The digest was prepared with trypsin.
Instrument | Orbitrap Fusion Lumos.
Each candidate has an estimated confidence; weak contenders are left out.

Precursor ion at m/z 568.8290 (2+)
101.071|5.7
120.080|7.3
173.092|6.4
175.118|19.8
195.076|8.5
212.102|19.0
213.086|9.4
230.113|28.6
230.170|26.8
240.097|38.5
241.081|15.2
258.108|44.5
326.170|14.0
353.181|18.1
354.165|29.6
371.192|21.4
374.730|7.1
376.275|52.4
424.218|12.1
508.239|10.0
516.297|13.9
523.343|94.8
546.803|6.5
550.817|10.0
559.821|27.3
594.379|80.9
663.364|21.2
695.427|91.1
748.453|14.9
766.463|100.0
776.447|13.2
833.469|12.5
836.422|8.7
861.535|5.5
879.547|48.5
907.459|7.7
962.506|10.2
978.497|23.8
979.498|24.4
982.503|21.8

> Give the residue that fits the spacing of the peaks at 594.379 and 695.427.
The gap is 101.048, which matches threonine (T), residue mass 101.048.

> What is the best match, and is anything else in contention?
QEIATAFK(+229.16) - 0.99

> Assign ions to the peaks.
101.071 is a1 | 120.080 is imm F | 173.092 is int AT | 230.113 is a2 | 230.170 is cleaved tag | 240.097 is b2-H2O | 241.081 is b2-NH3 | 258.108 is b2 | 353.181 is b3-H2O | 354.165 is b3-NH3 | 371.192 is b3 | 374.730 is y5-H2O(2+) | 376.275 is y1 | 424.218 is b4-H2O | 523.343 is y2 | 559.821 is precursor-H2O(2+) | 594.379 is y3 | 695.427 is y4 | 748.453 is y5-H2O | 766.463 is y5 | 861.535 is y6-H2O | 879.547 is y6

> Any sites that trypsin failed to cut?
None.